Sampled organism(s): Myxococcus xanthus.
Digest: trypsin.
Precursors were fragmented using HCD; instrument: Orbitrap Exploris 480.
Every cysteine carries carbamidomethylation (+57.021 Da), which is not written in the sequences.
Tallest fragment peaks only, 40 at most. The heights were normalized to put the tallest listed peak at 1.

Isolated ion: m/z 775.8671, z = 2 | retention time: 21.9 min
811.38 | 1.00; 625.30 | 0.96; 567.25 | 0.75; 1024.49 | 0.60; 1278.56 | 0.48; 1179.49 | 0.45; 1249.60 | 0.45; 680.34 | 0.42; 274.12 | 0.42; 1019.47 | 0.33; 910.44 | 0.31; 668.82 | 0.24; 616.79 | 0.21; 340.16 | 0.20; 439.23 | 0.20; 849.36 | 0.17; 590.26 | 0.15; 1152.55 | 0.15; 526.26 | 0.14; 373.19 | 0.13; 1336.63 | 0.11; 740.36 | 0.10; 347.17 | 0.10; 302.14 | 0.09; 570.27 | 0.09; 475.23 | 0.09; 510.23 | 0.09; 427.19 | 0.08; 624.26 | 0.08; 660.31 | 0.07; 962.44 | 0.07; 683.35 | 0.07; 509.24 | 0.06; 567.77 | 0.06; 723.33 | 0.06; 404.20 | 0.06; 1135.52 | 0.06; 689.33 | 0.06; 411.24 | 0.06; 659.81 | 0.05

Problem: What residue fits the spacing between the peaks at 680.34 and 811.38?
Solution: Between the peaks lies a gap of 131.04, matching methionine (M), for which the residue mass is 131.04.

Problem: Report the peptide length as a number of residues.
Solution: A total of 14 residues.

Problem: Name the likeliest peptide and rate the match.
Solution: DVSPQNVMIGYDGR
Confidence: very high, 99%

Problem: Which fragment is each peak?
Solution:
347.17,y3 +DGR
510.23,y4 +Y
567.25,y5 +G
680.34,y6 +I
811.38,y7 +M
910.44,y8 +V
1024.49,y9 +N
1152.55,y10 +Q
1249.60,y11 +P
625.30,y11^2
1336.63,y12 +S
668.82,y12^2
302.14,b3 +DVS
740.36,b7
1135.52,y10-NH3
567.77,y10-H2O^2
616.79,y11-NH3^2
659.81,y12-H2O^2
660.31,y12-NH3^2
509.24,b5-H2O
624.26,b6-NH3
723.33,b7-NH3
340.16,internal-PQN
427.19,internal-SPQN
439.23,internal-PQNV
570.27,internal-PQNVM
683.35,internal-PQNVMI
Probably co-isolated: CIVCGLCVDACPK (2+, m/z 776.34): b2 274.12, b3 373.19, y3 404.20, y4 475.23, y5 590.26, y6 689.33, y7 849.36, y8 962.44, y9 1019.47, y10 1179.49, y11 1278.56